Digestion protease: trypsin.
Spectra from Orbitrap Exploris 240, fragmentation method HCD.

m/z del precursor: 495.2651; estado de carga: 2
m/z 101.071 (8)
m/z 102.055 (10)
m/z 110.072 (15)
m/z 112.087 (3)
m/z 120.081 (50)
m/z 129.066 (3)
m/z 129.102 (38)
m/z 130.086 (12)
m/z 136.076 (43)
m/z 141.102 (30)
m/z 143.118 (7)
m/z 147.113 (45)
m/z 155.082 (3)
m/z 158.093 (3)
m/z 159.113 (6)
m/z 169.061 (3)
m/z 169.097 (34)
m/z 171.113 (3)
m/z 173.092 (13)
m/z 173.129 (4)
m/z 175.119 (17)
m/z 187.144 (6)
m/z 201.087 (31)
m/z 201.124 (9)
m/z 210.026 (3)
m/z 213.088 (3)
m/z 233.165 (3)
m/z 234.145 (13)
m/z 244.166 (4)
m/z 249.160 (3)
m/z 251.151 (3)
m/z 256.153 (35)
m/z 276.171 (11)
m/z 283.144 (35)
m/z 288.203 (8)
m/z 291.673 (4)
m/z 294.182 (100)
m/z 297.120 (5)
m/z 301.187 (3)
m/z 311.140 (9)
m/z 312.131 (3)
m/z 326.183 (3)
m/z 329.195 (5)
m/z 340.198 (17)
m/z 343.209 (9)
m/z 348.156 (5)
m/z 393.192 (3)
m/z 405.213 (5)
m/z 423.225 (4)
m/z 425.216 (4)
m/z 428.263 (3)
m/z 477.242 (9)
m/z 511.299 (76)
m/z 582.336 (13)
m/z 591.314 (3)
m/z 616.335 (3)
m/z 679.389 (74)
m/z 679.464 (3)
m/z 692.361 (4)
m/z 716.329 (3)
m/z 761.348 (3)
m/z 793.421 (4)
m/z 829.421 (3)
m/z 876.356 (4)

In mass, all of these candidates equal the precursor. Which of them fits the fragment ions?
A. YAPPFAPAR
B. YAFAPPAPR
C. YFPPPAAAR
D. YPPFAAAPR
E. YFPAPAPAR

E.

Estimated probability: 0.95
Assigned peaks: 175.12 -> y1, 343.21 -> y3, 511.30 -> y5, 256.15 -> y5^2, 582.34 -> y6, 291.67 -> y6^2, 679.39 -> y7, 340.20 -> y7^2, 311.14 -> b2, 158.09 -> y1-NH3, 326.18 -> y3-NH3, 283.14 -> a2, 141.10 -> int. PA-CO, 169.10 -> int. PA, 112.09 -> immonium R-NH3, 120.08 -> immonium F, 136.08 -> immonium Y